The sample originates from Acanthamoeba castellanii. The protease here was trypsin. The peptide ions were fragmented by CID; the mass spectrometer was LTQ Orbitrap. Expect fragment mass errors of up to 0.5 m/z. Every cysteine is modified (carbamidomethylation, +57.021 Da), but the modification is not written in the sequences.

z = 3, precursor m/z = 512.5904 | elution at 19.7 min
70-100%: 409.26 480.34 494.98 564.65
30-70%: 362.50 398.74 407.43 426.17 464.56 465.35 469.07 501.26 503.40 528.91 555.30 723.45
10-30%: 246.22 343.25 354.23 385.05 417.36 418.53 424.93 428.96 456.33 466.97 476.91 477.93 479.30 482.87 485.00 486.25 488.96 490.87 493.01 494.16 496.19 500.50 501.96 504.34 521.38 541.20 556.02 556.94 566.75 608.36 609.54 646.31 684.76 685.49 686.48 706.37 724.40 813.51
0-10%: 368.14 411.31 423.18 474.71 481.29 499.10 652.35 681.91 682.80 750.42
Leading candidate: KGQAATGAQDQAYAR
Probability correct: 0.99
Next best: none in contention
Molecular formula: C63H102N22O23 | Precursor error: +0.4 ppm | Explained intensity: 35% | Cleavages seen: 7 of 14 | Source protein: linoleate 8R-lipoxygenase (ACA1_097600, L8GJT1) | Measured neutral mass: 1534.749 Da | Order not shown by the fragments: K1-A5, T6-A8, A14-R15
Marked peaks:
| m/z | ion |
|---|---|
| 246.22 | y2+ |
| 409.26 | y3+ |
| 480.34 | y4+ |
| 608.36 | y5+ |
| 723.45 | y6+ |
| 426.17 | y7++ |
| 456.33 | b5+ |
| 685.49 | b8+ |
| 343.25 | b8++ |
| 813.51 | b9+ |
| 407.43 | b9++ |
| 528.91 | b11++ |
| 564.65 | b12++ |
| 706.37 | y6-NH3+ |
| 481.29 | y4+ iso1 |
| 724.40 | y6+ iso1 |